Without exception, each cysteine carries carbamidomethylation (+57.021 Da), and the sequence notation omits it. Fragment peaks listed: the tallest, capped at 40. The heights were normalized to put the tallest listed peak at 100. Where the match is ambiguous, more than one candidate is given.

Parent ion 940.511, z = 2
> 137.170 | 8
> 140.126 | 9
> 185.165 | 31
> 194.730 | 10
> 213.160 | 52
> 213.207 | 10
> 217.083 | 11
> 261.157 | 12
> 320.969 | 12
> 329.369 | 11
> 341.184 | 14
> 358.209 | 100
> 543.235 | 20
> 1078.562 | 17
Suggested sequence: IVLFDTLLEEYSVPNK
How sure: 90%
Modified residues: none
Calculated mass: 1878.9979 Da
Backbone bonds with an ion: 4 of 15
Observed mass: 1879.007 Da
Fragment annotation:
185.165  a2+
213.160  b2+
217.083  int DT
261.157  y2+
341.184  y3-NH3+
358.209  y3+
1078.562  y9+

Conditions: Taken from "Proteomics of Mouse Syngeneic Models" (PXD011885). The sample was taken from Mus musculus. Experimental condition: strain: EL4; tumor type: T cell lymphoma; extract: membrane-enriched fraction. Proteins were cut into peptides with trypsin. The mass spectrometer used was Q Exactive, with HCD as the fragmentation method.